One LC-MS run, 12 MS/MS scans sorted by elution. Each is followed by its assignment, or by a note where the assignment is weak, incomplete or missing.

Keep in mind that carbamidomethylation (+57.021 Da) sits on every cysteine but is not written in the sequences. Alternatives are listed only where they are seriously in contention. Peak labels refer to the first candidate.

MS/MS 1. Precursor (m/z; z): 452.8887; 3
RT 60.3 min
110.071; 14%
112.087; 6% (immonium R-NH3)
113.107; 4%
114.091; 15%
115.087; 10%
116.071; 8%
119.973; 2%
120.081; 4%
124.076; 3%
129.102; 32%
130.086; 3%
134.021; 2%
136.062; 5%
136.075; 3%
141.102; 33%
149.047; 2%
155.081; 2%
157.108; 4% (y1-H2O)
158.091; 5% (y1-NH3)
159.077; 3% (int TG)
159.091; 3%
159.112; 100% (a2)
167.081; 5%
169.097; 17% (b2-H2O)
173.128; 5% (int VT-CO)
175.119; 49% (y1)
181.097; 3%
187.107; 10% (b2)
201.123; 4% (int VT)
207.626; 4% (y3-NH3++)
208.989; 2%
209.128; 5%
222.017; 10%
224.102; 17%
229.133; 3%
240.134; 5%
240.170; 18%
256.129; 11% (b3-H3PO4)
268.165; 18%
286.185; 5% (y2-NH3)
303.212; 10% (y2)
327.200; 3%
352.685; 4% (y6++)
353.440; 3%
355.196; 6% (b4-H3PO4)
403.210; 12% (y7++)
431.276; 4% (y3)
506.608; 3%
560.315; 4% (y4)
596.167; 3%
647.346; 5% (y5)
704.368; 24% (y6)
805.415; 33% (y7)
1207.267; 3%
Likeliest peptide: SVS[Phospho]VVTGSEQKR (confidence 65%); alternatively S[Phospho]VSVVTGSEQKR (confidence 30%)
The peaks do not settle the modification site.

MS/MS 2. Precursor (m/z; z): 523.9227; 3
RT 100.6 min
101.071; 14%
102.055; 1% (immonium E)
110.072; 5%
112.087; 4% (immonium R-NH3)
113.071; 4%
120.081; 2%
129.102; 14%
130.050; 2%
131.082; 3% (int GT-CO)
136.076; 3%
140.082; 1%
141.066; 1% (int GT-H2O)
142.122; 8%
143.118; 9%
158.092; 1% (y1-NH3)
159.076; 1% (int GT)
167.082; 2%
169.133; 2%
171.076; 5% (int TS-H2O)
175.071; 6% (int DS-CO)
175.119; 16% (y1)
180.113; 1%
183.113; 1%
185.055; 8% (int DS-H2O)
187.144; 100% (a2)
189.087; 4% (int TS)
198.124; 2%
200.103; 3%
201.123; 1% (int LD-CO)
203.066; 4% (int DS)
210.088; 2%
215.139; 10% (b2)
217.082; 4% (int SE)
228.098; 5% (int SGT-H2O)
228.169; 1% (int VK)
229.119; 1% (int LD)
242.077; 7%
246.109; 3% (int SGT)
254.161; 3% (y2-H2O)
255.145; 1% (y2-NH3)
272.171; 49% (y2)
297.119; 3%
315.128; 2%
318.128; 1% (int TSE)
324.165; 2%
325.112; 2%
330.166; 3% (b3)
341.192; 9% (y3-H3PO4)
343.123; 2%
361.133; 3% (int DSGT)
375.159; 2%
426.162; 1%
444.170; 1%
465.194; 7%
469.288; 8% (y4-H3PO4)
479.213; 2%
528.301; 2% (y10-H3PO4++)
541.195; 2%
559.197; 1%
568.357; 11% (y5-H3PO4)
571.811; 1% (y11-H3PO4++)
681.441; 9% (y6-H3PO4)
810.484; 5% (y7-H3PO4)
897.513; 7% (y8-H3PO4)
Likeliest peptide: TLDSGTSEIVKS[Phospho]PR (confidence 99%)
Intensity explained: 73%

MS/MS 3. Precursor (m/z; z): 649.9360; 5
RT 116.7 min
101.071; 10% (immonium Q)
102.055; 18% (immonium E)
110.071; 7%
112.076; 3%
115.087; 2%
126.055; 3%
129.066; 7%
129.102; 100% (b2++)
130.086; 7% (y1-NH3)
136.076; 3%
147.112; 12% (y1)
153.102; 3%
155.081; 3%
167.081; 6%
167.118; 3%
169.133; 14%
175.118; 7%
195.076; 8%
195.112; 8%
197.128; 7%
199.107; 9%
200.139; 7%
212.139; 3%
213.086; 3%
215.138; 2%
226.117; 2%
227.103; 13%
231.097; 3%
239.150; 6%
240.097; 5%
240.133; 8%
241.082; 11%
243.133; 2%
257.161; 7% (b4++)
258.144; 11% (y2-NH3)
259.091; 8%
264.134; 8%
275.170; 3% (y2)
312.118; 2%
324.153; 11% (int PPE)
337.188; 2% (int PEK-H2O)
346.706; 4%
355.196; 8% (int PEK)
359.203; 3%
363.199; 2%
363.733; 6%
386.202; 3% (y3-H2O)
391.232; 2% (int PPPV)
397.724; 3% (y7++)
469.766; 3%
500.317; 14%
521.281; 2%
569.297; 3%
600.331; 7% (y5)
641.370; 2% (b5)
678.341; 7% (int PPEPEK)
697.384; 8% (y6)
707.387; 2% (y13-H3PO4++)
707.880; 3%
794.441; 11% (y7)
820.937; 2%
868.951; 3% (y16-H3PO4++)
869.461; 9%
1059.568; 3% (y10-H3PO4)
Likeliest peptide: KKQQQLEEEAAKPPEPEKPVS[Phospho]PPPVEQK (confidence 90%)
Intensity explained: 51%

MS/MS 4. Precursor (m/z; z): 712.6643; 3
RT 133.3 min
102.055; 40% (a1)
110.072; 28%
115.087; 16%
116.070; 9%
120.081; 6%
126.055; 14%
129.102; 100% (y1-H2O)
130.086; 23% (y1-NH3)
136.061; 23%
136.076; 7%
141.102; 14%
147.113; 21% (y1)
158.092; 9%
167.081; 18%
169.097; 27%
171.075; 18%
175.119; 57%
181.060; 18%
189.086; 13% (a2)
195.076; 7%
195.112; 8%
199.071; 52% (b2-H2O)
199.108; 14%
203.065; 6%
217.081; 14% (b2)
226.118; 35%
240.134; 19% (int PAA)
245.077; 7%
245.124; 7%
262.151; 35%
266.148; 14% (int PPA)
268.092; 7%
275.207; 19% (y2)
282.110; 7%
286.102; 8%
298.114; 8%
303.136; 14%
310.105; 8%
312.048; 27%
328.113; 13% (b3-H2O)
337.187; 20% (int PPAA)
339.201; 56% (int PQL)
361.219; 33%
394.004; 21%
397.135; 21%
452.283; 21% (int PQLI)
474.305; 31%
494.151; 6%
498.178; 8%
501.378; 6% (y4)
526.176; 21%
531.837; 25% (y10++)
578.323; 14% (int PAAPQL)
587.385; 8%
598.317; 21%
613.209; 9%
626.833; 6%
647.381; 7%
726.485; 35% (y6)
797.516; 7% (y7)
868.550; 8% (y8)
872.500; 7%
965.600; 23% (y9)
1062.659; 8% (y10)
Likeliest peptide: ESESESDET[Phospho]PPAAPQLIKK (confidence 45%); alternatively ESESES[Phospho]DETPPAAPQLIKK (confidence 25%); alternatively ESES[Phospho]ESDETPPAAPQLIKK (confidence 20%); alternatively ES[Phospho]ESESDETPPAAPQLIKK (confidence 5%)
The peaks do not settle the modification site.

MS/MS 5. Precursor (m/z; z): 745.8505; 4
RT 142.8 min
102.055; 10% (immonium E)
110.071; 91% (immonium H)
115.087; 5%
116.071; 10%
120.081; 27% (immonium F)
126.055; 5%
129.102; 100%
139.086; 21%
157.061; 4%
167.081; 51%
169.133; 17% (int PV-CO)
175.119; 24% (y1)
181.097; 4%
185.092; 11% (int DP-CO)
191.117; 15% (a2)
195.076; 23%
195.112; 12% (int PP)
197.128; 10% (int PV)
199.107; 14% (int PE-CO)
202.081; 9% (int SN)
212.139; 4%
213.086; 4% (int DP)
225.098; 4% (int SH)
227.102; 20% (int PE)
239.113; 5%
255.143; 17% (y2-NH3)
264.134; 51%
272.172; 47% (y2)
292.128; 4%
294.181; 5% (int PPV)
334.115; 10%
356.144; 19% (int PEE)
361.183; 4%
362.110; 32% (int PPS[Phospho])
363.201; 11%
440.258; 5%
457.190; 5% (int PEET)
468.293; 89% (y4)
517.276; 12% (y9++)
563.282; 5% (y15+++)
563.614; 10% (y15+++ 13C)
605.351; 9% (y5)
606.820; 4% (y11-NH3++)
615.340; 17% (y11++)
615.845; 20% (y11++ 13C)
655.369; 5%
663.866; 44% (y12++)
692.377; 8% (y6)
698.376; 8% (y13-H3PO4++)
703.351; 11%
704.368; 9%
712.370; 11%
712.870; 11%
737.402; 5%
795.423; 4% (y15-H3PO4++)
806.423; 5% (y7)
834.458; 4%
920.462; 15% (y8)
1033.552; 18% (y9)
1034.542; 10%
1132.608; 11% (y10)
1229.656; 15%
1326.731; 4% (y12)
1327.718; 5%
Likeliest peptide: AFKPEETSSNSDPPS[Phospho]PPVLNNSHPVPR (confidence 85%); alternatively none of these (confidence 15%)
Intensity explained: 63%

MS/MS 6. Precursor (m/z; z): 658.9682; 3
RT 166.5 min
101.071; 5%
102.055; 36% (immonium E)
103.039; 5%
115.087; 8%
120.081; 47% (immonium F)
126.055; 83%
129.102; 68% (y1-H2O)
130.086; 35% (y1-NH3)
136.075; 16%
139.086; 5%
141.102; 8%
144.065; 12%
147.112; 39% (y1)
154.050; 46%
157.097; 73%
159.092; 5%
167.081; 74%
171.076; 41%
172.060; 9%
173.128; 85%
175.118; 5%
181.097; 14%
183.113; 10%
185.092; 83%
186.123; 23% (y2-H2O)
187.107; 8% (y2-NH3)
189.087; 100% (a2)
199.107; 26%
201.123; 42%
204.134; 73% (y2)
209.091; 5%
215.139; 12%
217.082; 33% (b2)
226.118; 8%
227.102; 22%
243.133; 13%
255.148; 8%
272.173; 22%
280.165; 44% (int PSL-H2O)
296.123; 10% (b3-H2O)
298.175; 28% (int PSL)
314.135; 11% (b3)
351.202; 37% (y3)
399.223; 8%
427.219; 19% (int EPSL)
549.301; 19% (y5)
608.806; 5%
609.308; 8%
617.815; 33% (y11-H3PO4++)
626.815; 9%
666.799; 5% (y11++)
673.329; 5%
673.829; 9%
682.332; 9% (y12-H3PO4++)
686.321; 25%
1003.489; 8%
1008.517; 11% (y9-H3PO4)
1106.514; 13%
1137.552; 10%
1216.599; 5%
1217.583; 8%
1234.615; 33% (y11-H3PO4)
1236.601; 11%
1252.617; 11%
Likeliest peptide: SEPSLEPESFRS[Phospho]PTFGK (confidence 85%); alternatively SEPSLEPES[Phospho]FRSPTFGK (confidence 10%)
The peaks do not settle the modification site.
Intensity explained: 45%

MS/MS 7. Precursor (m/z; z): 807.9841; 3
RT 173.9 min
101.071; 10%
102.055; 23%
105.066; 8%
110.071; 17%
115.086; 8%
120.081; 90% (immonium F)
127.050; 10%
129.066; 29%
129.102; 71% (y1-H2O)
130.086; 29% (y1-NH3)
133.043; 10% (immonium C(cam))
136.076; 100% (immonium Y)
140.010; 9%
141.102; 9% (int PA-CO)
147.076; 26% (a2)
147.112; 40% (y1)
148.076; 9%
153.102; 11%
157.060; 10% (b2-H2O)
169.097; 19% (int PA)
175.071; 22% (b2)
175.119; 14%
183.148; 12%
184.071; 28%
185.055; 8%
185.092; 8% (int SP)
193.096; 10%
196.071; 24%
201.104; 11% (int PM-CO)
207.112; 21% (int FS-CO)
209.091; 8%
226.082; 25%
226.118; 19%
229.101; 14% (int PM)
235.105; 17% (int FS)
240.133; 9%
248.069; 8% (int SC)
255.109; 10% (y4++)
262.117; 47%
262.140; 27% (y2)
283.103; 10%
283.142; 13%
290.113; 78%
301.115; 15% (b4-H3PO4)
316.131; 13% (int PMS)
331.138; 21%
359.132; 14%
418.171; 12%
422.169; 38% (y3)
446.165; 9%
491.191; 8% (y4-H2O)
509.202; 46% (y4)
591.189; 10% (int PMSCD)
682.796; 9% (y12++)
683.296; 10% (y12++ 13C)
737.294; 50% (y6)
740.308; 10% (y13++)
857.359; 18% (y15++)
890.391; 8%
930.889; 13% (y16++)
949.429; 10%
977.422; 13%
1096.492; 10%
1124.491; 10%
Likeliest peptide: SSS[Phospho]GYFSFDTDRSPAPMSCDK (confidence 70%); alternatively SS[Phospho]SGYFSFDTDRSPAPMSCDK (confidence 15%); alternatively S[Phospho]SSGYFSFDTDRSPAPMSCDK (confidence 10%)
The peaks do not settle the modification site.

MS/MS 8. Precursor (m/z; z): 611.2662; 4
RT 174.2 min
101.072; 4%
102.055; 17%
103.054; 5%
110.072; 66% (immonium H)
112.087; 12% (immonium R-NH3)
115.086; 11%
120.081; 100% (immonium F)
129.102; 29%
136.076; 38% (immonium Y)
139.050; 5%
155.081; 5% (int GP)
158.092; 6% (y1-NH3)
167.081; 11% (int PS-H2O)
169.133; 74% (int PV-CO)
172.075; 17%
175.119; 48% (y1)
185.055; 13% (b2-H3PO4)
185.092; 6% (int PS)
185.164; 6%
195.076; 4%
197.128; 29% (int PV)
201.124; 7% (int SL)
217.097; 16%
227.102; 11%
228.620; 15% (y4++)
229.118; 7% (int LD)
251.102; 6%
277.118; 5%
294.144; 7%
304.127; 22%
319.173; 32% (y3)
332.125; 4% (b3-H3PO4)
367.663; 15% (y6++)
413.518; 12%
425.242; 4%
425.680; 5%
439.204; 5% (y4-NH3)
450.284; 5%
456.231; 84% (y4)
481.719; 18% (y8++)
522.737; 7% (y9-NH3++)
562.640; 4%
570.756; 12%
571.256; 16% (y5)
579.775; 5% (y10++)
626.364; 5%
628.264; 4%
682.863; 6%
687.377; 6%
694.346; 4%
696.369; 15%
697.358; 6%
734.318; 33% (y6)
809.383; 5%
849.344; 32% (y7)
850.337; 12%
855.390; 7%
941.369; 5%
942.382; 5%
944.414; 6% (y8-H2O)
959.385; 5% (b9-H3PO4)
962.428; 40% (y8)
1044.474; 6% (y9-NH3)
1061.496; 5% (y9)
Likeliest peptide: DS[Phospho]FDDRGPSLNPVLDYDHGSR (confidence 70%); alternatively DSFDDRGPS[Phospho]LNPVLDYDHGSR (confidence 25%)
The peaks do not settle the modification site.

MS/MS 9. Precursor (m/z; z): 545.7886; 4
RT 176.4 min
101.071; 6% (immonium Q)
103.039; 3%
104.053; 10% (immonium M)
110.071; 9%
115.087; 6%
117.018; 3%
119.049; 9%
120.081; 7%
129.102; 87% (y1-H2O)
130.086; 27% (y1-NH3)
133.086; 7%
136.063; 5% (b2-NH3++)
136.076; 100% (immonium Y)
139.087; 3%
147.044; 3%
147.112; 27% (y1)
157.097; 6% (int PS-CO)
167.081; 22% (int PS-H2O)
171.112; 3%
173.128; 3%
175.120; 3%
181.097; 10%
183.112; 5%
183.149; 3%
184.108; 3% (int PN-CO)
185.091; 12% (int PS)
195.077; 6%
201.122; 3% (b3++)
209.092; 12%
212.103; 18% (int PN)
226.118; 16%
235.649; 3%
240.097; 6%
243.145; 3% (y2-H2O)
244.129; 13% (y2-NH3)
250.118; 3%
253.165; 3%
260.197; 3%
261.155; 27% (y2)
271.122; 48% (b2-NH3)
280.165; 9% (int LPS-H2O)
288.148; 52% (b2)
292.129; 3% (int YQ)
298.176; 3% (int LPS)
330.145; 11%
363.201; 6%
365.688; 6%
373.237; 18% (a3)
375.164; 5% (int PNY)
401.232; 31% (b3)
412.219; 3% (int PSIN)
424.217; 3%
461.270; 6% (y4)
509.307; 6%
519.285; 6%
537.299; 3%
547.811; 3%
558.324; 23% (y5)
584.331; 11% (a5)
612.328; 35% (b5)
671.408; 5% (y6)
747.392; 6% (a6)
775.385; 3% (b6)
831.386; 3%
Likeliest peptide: MRIPNYQLS[Phospho]PTKLPSINK (confidence 90%); alternatively MRIPNYQLSPT[Phospho]KLPSINK (confidence 5%)
The peaks do not settle the modification site.
Intensity explained: 78%

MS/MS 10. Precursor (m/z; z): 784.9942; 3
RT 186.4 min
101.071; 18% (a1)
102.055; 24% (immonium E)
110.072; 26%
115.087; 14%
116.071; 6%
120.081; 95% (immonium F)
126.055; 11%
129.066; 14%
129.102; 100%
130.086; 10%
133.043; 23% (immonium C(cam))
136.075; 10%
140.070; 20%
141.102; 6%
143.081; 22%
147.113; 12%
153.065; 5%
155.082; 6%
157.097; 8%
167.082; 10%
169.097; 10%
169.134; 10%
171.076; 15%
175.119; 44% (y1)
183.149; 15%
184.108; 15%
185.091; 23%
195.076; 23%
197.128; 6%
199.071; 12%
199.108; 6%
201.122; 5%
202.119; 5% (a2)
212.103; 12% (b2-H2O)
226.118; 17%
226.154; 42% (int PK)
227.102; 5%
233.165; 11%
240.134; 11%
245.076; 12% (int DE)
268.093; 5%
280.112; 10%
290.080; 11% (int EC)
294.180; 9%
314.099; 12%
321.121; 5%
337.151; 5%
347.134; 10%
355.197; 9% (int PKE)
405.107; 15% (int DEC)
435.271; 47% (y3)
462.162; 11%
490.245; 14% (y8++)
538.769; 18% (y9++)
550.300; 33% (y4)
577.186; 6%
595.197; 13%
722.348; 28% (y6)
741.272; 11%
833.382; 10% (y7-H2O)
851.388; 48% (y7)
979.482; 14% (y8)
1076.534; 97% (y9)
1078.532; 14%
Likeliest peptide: QTS[Phospho]TDDECFIPKEGDDFLR (confidence 30%); alternatively QT[Phospho]STDDECFIPKEGDDFLR (confidence 30%); alternatively QTST[Phospho]DDECFIPKEGDDFLR (confidence 25%)
The peaks do not settle the modification site.

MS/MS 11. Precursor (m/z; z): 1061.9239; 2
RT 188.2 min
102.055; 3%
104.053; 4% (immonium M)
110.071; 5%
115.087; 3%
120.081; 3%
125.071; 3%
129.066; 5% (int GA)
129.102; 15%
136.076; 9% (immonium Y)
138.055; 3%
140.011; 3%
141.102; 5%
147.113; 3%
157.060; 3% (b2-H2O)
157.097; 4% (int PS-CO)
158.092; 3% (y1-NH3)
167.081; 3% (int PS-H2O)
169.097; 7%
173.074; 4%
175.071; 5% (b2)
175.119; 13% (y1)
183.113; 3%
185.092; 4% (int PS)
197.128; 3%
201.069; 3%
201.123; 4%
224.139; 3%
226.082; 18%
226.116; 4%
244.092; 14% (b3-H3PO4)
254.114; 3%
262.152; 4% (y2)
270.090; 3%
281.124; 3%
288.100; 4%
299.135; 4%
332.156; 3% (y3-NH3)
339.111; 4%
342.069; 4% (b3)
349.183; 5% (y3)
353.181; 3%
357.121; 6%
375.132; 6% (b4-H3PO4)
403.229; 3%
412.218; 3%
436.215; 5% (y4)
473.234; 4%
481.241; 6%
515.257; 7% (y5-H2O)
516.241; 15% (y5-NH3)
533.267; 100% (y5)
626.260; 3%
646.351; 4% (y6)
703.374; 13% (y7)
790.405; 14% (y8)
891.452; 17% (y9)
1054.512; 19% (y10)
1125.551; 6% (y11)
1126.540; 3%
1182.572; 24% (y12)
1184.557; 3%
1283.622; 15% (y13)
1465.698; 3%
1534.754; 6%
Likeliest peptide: SSS[Phospho]MSS[Phospho]LTGAYTSGIPSSSR (confidence 45%); alternatively SSS[Phospho]MS[Phospho]SLTGAYTSGIPSSSR (confidence 40%); alternatively none of these (confidence 15%)
The peaks do not settle the modification site.

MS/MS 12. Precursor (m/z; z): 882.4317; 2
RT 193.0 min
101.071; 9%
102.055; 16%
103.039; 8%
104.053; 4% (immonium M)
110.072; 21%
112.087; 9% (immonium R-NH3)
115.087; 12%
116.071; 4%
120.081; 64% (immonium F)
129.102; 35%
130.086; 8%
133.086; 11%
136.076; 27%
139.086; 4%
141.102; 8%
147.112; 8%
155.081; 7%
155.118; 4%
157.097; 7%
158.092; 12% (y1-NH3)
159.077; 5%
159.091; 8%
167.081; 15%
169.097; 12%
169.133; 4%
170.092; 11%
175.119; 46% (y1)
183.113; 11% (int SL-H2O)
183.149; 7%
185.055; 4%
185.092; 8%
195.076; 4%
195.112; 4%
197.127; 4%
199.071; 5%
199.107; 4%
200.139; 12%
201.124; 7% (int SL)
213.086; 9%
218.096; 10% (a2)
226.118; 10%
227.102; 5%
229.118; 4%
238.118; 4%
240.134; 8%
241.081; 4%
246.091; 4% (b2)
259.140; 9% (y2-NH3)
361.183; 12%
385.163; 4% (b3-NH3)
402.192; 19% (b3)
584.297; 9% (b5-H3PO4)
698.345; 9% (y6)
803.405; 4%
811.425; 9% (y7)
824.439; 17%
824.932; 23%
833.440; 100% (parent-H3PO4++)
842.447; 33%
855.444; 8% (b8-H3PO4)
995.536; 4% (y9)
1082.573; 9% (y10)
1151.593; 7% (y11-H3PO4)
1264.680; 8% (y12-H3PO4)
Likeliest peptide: NMRLS[Phospho]SLALSSFTTR (confidence 95%)
Intensity explained: 46%

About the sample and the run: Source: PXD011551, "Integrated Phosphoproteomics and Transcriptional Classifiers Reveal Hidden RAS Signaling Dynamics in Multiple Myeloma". The sample originates from Homo sapiens. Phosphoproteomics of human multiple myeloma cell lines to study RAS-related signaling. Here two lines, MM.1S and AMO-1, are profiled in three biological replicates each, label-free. Protein digestion was performed with trypsin. Fragmentation was carried out by HCD, with Q Exactive Plus as the instrument.